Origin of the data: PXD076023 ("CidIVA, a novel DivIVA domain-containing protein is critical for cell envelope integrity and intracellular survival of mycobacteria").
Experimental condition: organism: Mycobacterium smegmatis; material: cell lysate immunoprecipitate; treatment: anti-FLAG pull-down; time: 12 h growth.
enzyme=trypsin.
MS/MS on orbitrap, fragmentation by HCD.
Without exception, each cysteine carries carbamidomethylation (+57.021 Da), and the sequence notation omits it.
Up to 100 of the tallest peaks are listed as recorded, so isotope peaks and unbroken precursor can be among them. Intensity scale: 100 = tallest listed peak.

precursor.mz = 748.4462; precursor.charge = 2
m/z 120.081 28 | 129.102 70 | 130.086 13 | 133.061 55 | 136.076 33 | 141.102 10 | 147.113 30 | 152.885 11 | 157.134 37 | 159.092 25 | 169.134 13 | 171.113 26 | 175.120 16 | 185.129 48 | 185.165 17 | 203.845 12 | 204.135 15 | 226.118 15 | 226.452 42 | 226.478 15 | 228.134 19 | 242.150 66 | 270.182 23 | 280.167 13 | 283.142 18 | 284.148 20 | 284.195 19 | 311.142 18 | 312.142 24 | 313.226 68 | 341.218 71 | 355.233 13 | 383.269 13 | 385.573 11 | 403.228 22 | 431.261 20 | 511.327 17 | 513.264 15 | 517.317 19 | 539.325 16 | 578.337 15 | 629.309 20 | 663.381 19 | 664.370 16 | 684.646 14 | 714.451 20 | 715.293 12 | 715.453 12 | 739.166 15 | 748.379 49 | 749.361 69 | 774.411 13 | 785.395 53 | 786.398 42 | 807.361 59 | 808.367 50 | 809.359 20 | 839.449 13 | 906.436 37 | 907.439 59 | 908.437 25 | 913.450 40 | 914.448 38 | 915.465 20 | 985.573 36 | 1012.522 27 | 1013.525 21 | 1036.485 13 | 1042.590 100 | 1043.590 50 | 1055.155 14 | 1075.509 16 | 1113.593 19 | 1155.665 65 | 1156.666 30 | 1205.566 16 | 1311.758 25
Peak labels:
- 147.113: y1
- 204.135: y2
- 431.261: y5
- 714.451: y8
- 985.573: y11
- 1042.590: y12
- 1155.665: y13
- 578.337: y13²⁺
- 1311.758: y15
- 185.129: b2
- 242.150: b3
- 341.218: b4
- 511.327: b6
- 129.102: y1-H2O
- 130.086: y1-NH3
- 157.134: a2
- 313.226: a4
- 228.134: internal LGG
- 270.182: internal IGV
- 284.195: internal VAL
- 715.453: y8 iso1
- 1043.590: y12 iso1
- 1156.666: y13 iso1
Peptide candidates:
- AIGVLGGDVALVGAVGK - firm, 99%
PTMs: none | Error: +0.6 ppm | Matched intensity: 40% | Peptide ends: one end was not made by the enzyme | Order not shown by the fragments: A1-I2, G7-V9, A10-V12, G13-V15